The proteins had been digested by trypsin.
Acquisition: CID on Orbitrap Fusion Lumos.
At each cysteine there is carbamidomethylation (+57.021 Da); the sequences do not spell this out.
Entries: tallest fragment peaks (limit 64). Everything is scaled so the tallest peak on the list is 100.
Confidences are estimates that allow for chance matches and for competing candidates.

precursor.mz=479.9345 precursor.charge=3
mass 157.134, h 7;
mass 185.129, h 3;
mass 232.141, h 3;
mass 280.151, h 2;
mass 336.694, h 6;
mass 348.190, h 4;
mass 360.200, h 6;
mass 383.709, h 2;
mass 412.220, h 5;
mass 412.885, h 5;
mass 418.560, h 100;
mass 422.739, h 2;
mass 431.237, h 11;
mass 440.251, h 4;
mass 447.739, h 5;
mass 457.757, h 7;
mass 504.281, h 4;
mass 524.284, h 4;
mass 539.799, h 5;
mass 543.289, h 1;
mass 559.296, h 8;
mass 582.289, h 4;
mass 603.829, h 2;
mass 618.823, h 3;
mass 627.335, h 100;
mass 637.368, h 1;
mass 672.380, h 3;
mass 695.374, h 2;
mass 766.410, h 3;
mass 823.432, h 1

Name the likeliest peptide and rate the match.
AIPAGNLELQAQGR
Chance of being right: 90%

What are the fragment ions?
418.560 y12³⁺, 627.335 y12²⁺, 431.237 y4, 559.296 y5, 157.134 a2, 457.757 y8²⁺, 360.200 y3, 336.694 y6²⁺, 524.284 b6, 582.289 int(PAGNLE), 672.380 y6, 185.129 b2, 766.410 b8, 618.823 y12-NH3²⁺, 232.141 y2, 280.151 y5²⁺, 543.289 y10²⁺, 637.368 b7